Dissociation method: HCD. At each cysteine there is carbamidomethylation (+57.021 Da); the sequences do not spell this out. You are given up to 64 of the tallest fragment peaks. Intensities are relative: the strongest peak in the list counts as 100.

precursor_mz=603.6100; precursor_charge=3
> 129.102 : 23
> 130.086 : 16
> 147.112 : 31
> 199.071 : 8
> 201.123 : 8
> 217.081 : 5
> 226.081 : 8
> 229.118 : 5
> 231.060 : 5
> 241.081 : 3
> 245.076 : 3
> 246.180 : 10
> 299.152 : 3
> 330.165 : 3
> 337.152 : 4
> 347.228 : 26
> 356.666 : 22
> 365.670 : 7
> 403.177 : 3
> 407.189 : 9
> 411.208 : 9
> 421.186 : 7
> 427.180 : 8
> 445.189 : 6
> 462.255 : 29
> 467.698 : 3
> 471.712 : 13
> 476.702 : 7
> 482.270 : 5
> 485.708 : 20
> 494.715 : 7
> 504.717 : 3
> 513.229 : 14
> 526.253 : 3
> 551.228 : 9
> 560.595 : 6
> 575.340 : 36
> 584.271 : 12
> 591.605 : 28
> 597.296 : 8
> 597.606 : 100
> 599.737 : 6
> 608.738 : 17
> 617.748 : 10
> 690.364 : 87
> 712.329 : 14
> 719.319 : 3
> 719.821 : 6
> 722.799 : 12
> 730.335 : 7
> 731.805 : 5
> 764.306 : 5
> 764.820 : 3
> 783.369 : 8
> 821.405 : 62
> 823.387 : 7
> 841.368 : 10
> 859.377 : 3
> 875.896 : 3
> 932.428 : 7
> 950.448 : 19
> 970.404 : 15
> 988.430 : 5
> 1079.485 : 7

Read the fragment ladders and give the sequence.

The neutral mass is 1807.808 Da for the 3+ precursor at m/z 603.6100.

y series, read from the C-terminus, starting from water plus a proton (19.018):
y1 147.112: +128.094 = K
y2 246.180: +99.068 = V
y3 347.228: +101.048 = T
y4 462.255: +115.027 = D
y5 575.340: +113.085 = L/I
y6 690.364: +115.024 = D
y7 821.405: +131.041 = M
y8 950.448: +129.043 = E
y9 1079.485: +129.037 = E
Last y ion to whole peptide (MH+): 729.33 = a gap (residues unknown)

b ions in order from the N-terminus, measured from a proton (1.007):
b? 730.335: +729.328 = a gap (residues unknown)
b? 859.377: +129.042 = E
b? 988.430: +129.053 = E

Putting the steps together: <gap 729.328>EEMDLDTVK. This is not a full sequence. L stands for leucine or isoleucine, which have the same mass.

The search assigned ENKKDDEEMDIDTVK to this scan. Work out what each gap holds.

ENKKDD accounts for the 729.328 gap (calc. 729.329).
Calculated mass 1807.815 Da; observed 1807.808 Da.

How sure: near certain, 99%
Fragment ions:
* 147.112 = y1
* 246.180 = y2
* 347.228 = y3
* 462.255 = y4
* 575.340 = y5
* 690.364 = y6
* 821.405 = y7
* 411.208 = y7²⁺
* 950.448 = y8
* 1079.485 = y9
* 719.319 = y12²⁺
* 783.369 = y13²⁺
* 560.595 = y14³⁺
* 730.335 = b6
* 365.670 = b6²⁺
* 859.377 = b7
* 988.430 = b8
* 494.715 = b8²⁺
* 617.748 = b10²⁺
* 731.805 = b12²⁺
* 129.102 = y1-H2O
* 130.086 = y1-NH3
* 932.428 = y8-H2O
* 226.081 = b2-H2O
* 482.270 = b4-H2O
* 597.296 = b5-H2O
* 299.152 = b5-H2O²⁺
* 712.329 = b6-H2O
* 356.666 = b6-H2O²⁺
* 841.368 = b7-H2O
* 421.186 = b7-H2O²⁺
* 970.404 = b8-H2O
* 485.708 = b8-H2O²⁺
* 551.228 = b9-H2O²⁺
* 608.738 = b10-H2O²⁺
* 722.799 = b12-H2O²⁺
* 597.606 = p-H2O³⁺
* 199.071 = DT-H2O internal
* 201.123 = TV internal
* 217.081 = DT internal
* 229.118 = DI internal
* 231.060 = DD internal
* 245.076 = DE internal
* 330.165 = IDT internal
* 445.189 = DIDT internal